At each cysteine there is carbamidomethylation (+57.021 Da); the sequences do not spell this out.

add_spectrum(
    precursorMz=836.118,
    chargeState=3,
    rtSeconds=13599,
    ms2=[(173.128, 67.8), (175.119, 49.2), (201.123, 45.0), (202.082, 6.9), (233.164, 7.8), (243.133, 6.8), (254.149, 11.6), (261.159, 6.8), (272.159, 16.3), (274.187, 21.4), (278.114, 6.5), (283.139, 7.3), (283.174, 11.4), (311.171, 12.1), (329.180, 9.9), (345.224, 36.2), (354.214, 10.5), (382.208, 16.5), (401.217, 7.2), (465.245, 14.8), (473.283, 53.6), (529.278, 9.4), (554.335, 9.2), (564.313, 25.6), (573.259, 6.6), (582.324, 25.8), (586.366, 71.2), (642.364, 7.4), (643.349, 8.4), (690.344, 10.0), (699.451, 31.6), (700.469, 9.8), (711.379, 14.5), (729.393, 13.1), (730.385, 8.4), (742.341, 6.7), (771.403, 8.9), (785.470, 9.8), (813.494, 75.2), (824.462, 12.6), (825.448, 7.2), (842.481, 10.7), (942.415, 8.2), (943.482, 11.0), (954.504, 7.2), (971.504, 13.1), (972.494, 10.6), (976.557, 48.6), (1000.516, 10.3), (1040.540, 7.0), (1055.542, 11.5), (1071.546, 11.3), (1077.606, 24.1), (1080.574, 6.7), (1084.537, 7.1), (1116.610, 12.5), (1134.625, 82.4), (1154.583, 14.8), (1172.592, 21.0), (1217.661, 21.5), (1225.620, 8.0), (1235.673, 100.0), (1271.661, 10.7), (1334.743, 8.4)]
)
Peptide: SIAGPGVFIESNVTGTYNLLQAVR
Reliability: 0.99
Lower-ranked matches: n/a
PTMs: none; Calculated mass: 2505.3227 Da; Share of listed intensity explained: 82%; Bond coverage: 18 of 23; Neutral mass: 2505.332 Da
Ion assignments:
| m/z | ion |
|---|---|
| 175.119 | y1 |
| 274.187 | y2 |
| 345.224 | y3 |
| 473.283 | y4 |
| 586.366 | y5 |
| 699.451 | y6 |
| 813.494 | y7 |
| 976.557 | y8 |
| 1077.606 | y9 |
| 1134.625 | y10 |
| 1235.673 | y11 |
| 1334.743 | y12 |
| 201.123 | b2 |
| 272.159 | b3 |
| 329.180 | b4 |
| 582.324 | b7 |
| 729.393 | b8 |
| 842.481 | b9 |
| 1172.592 | b12 |
| 1271.661 | b13 |
| 1116.610 | y10-18 |
| 1217.661 | y11-18 |
| 954.504 | y17-17(2+) |
| 1080.574 | y20-18(2+) |
| 254.149 | b3-18 |
| 311.171 | b4-18 |
| 465.245 | b6-18 |
| 564.313 | b7-18 |
| 711.379 | b8-18 |
| 824.462 | b9-18 |
| 1040.540 | b11-18 |
| 1154.583 | b12-18 |
| 173.128 | a2 |
| 202.082 | internal SN |
| 233.164 | internal FI-28 |
| 243.133 | internal IE |
| 261.159 | internal FI |
| 278.114 | internal YN |
| 283.139 | internal AGPG |
| 401.217 | internal PGVF |

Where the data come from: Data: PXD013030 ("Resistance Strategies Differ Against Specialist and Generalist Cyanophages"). Recorded for this sample: organism: Synechococcus; treatment: uninfected. Enzymatic digestion was performed using trypsin. MS instrument: Q Exactive | fragmentation: HCD.